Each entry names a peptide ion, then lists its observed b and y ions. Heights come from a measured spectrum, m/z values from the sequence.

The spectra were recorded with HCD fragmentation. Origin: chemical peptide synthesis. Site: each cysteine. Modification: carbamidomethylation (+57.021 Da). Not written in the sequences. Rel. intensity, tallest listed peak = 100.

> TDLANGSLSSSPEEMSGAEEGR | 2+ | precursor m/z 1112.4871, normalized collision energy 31
175.1190 11 y1
217.0819 17 b2
232.1404 26 y2
330.1660 43 b3
361.1830 20 y3
401.2031 21 b4
490.2256 27 y4
515.2460 9 b5
561.2627 14 y5
572.2675 9 b6
618.2842 22 y6
659.2995 14 b7
683.2830 1 y13^2
705.3162 27 y7
772.3835 18 b8
783.3411 3 y15^2
826.8571 1 y16^2
836.3567 24 y8
859.4156 4 b9
947.9078 5 y19^2
965.3993 18 y9
1004.4498 1 y20^2
1033.4796 4 b11
1191.4946 100 y11
1278.5266 36 y12
1365.5587 44 y13
1452.5907 74 y14
1565.6748 24 y15
1652.7068 8 y16
1709.7283 6 y17
1823.7712 10 y18
1992.8339 1 b20

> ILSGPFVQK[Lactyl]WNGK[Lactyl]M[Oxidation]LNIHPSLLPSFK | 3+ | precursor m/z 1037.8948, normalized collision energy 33
147.1128 7 y1
227.1754 18 b2
294.1812 14 y2
314.2074 3 b3
381.2133 7 y3
478.2660 100 y4
591.3501 15 y5
626.8561 3 y11^2
704.4341 4 y6
714.4185 7 b7
791.4662 12 y7
885.4846 8 y15^2
888.5189 84 y8
942.5060 11 y16^2
1025.5779 27 y9
1035.5457 15 y17^2
1135.6038 5 y18^2
1138.6619 10 y10
1199.6331 8 y19^2
1252.7048 13 y11
1365.7889 9 y12
1512.8243 6 y13
1769.9619 5 y15
1884.0048 4 y16

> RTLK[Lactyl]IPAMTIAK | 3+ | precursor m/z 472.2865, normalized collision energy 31
147.1128 20 y1
186.1237 5 b3^2
218.1499 11 y2
282.1647 1 y5^2
286.1818 39 b4^2
331.2340 10 y3
366.2097 64 y7^2
371.2401 23 b3
391.2502 5 b6^2
426.7687 1 b7^2
432.2816 11 y4
563.3221 20 y5
571.3562 82 b4
599.3549 1 b10^2
634.3593 15 y6
684.4403 33 b5
731.4120 100 y7
844.4961 2 y8
852.5302 2 b7

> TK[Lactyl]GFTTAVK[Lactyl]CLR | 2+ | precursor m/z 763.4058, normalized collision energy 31
175.1190 45 y1
288.2030 5 y2
302.1711 100 b2
359.1925 84 b3
409.7313 2 y6^2
506.2609 24 b4
510.7790 4 y8^2
607.3086 26 b5
612.8239 3 y10^2
747.4182 2 y5
1020.5507 1 y8
1078.5779 5 b9
1224.6405 38 y10